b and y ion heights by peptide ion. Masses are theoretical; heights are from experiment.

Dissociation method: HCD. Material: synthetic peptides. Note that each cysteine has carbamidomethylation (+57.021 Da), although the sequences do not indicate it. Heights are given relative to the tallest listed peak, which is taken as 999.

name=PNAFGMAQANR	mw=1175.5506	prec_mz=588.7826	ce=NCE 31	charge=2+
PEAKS
* 175.119	598 y1
* 212.103	885 b2
* 283.140	573 b3
* 289.162	96 y2
* 360.199	501 y3
* 374.182	5 y7^2
* 430.208	38 b4
* 447.716	13 y8^2
* 483.235	19 y9^2
* 487.230	63 b5
* 488.258	104 y4
* 559.295	460 y5
* 689.308	25 b7
* 690.335	176 y6
* 747.357	999 y7
* 888.403	10 b9
* 894.425	629 y8
* 965.462	616 y9
* 1079.505	467 y10
//

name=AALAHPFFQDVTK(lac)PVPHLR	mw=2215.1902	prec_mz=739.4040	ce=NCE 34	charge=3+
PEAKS
* 143.081	25 b2
* 175.119	118 y1
* 256.166	36 b3
* 261.661	53 y4^2
* 288.203	51 y2
* 327.203	20 b4
* 359.722	27 y6^2
* 425.262	13 y3
* 459.780	21 y7^2
* 464.262	130 b5
* 522.315	290 y4
* 549.772	27 b10^2
* 621.383	30 y5
* 649.830	15 b12^2
* 708.383	16 b7
* 718.436	999 y6
* 855.451	61 b8
* 876.975	13 y14^2
* 896.475	27 b16^2
* 918.552	107 y7
* 983.510	55 b9
* 1019.600	207 y8
* 1021.547	136 b18^2
* 1098.537	202 b10
* 1118.668	17 y9
* 1197.605	74 b11
* 1233.695	29 y10
* 1298.653	83 b12
//

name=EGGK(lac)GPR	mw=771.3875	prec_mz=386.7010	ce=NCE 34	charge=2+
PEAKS
* 175.119	999 y1
* 187.071	13 b2
* 244.093	12 b3
* 265.158	33 y4^2
* 272.172	276 y2
* 329.193	17 y3
* 598.283	15 b6
//

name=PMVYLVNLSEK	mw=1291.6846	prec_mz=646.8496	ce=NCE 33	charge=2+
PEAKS
* 147.113	88 y1
* 229.101	999 b2
* 276.155	37 y2
* 328.169	322 b3
* 363.187	166 y3
* 476.271	124 y4
* 491.232	91 b4
* 590.314	303 y5
* 598.323	9 y10^2
* 604.316	49 b5
* 689.383	303 y6
* 703.385	22 b6
* 802.467	304 y7
* 817.428	17 b7
* 930.512	8 b8
* 965.530	620 y8
* 1064.599	568 y9
* 1195.639	229 y10
//

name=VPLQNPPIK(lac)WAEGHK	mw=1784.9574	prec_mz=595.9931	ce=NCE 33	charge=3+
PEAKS
* 147.113	349 y1
* 197.128	218 b2
* 284.172	526 y2
* 310.213	49 b3
* 341.193	246 y3
* 364.180	87 y6^2
* 438.271	120 b4
* 464.238	121 y7^2
* 470.236	208 y4
* 541.273	612 y5
* 552.314	935 b5
* 569.306	85 y9^2
* 617.833	567 y10^2
* 623.353	33 b10^2
* 649.367	307 b6
* 674.854	52 y11^2
* 727.352	999 y6
* 746.420	32 b7
* 859.504	295 b8
* 927.468	716 y7
* 1040.552	112 y8
* 1059.620	75 b9
* 1137.605	181 y9
* 1234.658	193 y10
* 1348.701	62 y11
//